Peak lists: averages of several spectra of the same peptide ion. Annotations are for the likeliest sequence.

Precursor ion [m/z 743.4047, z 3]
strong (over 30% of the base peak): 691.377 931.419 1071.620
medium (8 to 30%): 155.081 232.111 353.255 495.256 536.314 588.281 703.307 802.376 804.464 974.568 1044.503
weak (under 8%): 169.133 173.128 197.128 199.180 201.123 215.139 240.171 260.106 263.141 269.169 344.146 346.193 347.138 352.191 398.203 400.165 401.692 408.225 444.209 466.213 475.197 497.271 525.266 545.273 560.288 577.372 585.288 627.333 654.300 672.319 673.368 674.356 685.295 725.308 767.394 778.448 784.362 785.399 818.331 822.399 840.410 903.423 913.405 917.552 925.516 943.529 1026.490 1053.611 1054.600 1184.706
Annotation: y3 = 408.225; y4 = 495.256; y6 = 691.377; y6++ = 346.193; y7 = 804.464; y8 = 917.552; y9 = 974.568; y10 = 1071.620; y10++ = 536.314; y11 = 1184.706; b2 = 260.106; b3 = 347.138; b5 = 475.197; b6 = 588.281; b7 = 703.307; b8 = 802.376; b9 = 931.419; b10 = 1044.503; y6-H2O = 673.368; y6-NH3 = 674.356; y10-H2O = 1053.611; y10-NH3 = 1054.600; b4-H2O = 400.165; b7-H2O = 685.295; b8-H2O = 784.362; b9-H2O = 913.405; b10-H2O = 1026.490; a2 = 232.111; a6 = 560.288; a9 = 903.423; internal PG = 155.081; internal PV-CO = 169.133; internal PV = 197.128; internal DVE = 344.146; internal PVSN = 398.203; internal PVSNF = 545.273; internal PGILPV = 577.372
ID: C[Carbamidomethyl]VSAGIDVEIIPGILPVSNFK (99%)
Chemical formula: C101H166N24O30S; Calculated mass: 2227.1922 Da; Order not shown by the fragments: C1-V2, A4-G5, P16-V17, N19-K21

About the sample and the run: The sample derives from Escherichia coli. Which fragmentation method? HCD.